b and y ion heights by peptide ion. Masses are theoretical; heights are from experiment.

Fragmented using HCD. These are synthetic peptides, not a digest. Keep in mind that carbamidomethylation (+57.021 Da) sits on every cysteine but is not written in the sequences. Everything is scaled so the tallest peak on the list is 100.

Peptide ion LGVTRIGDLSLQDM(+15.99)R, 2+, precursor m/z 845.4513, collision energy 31
171.113 / 1.8 "b2"
175.119 / 14.6 "y1"
270.181 / 2.3 "b3"
322.154 / 87.0 "y2"
371.229 / 1.6 "b4"
437.181 / 2.3 "y3"
527.330 / 7.9 "b5"
565.240 / 1.4 "y4"
640.414 / 2.7 "b6"
678.324 / 1.8 "y5"
697.436 / 2.0 "b7"
765.356 / 3.1 "y6"
788.909 / 1.6 "y14^2+"
812.462 / 100.0 "b8"
878.440 / 33.3 "y7"
925.547 / 4.5 "b9"
993.467 / 1.7 "y8"
1012.579 / 5.4 "b10"
1050.488 / 5.9 "y9"
1125.663 / 5.4 "b11"
1163.573 / 4.5 "y10"
1253.721 / 7.0 "b12"
1368.748 / 91.8 "b13"
1515.784 / 1.7 "b14"

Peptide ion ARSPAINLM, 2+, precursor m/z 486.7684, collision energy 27
150.058 / 27.2 "y1"
263.142 / 16.4 "y2"
298.679 / 5.1 "b6^2+"
315.178 / 0.8 "b3"
355.701 / 14.9 "b7^2+"
377.185 / 1.9 "y3"
412.243 / 10.0 "b8^2+"
483.267 / 24.7 "b5"
596.352 / 32.3 "b6"
658.359 / 1.0 "y6"
710.394 / 100.0 "b7"
823.478 / 24.5 "b8"

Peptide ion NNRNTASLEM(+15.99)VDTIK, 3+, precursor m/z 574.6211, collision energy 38
147.113 / 100.0 "y1"
250.122 / 10.0 "b4^2+"
260.197 / 29.4 "y2"
300.646 / 21.9 "b5^2+"
361.245 / 32.6 "y3"
385.194 / 10.5 "b3"
476.271 / 51.8 "y4"
499.237 / 30.5 "b4"
600.285 / 43.1 "b5"
671.322 / 35.0 "b6"
722.375 / 27.3 "y6"
758.354 / 62.7 "b7"
851.418 / 30.1 "y7"
871.438 / 32.5 "b8"
964.502 / 10.0 "y8"
1000.481 / 12.7 "b9"